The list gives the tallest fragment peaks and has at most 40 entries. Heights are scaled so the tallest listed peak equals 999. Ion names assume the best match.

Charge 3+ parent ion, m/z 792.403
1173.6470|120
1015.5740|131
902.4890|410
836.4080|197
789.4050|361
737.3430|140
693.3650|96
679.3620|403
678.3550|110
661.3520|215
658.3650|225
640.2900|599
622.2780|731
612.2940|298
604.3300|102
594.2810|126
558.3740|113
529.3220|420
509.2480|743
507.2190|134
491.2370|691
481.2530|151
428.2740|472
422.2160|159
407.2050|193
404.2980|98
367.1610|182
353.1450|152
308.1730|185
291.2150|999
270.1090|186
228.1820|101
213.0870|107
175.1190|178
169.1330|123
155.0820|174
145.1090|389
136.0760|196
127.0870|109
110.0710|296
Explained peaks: y1+ +K(itraq4) (291.2150); y2+ +H (428.2740); y3+ +T (529.3220); y4+ +E (658.3650); y5+ +M (789.4050); y6+ +L (902.4890); y7+ +I (1015.5740); y9+ +GT (1173.6470); y11++ +PN(deam) (693.3650); b1+ +(itraq4)-Y (308.1730); b2+ +N (422.2160); b3+ +S (509.2480); b4+ +M (640.2900); b5+ +P (737.3430); b6+ +V (836.4080); b3-H2O+ (491.2370); b4-H2O+ (622.2780); a3+ (481.2530); a4+ (612.2940); internal-PG-CO (127.0870); internal-PG (155.0820); internal-PN(deam) (213.0870); internal-GPN(deam) (270.1090); internal-PGPN(deam) (367.1610); immonium H (110.0710); immonium Y (136.0760); whole tag (145.1090)
Ranked matches:
1) (itraq4)-YNSMPVPGPN(deam)GTILMETHK(itraq4), 98%
Modifications: an iTRAQ 4-plex tag on the N-terminus, deamidation on N10 and an iTRAQ 4-plex tag on K19
Molecular formula: C99[13C]6H167N25[15N]2O31S2
Calculated monoisotopic mass: 2374.1905 Da
Share of listed intensity explained: 81%
Backbone bonds with an ion: 15 of 18
Protein: High affinity copper uptake protein 1 (Slc31a1, Q8K211)
Location: 109-127
Measured neutral mass: 2374.187 Da
Order not shown by the fragments: P7-G8, P9-N10, G11-T12

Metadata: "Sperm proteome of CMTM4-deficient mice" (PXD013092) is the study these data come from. The sample is from Mus musculus. Conditions of this sample: material: sperm; itraq mix: Cmtm4 knockout and wild type. Enzyme used for proteolysis: trypsin. The peptides were measured on Q Exactive.